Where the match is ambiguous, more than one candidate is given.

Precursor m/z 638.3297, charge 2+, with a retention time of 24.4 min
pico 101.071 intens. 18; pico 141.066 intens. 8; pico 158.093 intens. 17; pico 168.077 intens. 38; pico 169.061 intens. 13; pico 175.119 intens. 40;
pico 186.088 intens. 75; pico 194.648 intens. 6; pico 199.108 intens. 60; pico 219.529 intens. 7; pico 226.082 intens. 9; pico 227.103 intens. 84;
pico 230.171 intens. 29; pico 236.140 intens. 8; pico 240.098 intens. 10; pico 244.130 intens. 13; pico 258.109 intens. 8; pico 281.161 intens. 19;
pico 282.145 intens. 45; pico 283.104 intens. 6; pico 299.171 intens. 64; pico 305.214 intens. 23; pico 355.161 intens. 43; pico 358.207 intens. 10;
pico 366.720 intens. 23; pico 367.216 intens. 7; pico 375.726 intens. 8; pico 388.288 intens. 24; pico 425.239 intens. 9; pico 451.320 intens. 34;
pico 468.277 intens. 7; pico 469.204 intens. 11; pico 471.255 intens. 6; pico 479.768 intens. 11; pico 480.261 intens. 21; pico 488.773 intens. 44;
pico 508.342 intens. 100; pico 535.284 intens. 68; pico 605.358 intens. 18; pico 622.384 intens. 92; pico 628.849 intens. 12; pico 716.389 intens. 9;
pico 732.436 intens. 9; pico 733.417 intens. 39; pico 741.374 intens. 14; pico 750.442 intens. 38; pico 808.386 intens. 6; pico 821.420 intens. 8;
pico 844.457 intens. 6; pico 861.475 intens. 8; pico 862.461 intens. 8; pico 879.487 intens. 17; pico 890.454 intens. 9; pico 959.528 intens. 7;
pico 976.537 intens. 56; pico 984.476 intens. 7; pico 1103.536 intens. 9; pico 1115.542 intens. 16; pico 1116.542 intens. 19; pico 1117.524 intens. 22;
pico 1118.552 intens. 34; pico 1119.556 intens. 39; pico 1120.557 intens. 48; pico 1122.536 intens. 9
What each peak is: 158.093 [y1-NH3] | 175.119 [y1] | 305.214 [cleaved tag] | 468.277 [b1] | 535.284 [y5] | 741.374 [b4] | 808.386 [y8]
Plausible peptides:
1. [TMTpro]-YSADSSSVR [very likely]
Modified residues: a TMTpro tag on the N-terminus; Calculated mass: 1274.6427 Da; Explained intensity: 11%; Precursor neutral mass: 1274.645 Da

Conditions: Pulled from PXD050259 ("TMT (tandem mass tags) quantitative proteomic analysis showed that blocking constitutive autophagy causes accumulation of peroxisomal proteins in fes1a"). The sample is from Arabidopsis thaliana. The sample: material: seedlings; medium: MS solid medium. Digestion protease: trypsin. Run on Q Exactive HF, fragmented with HCD.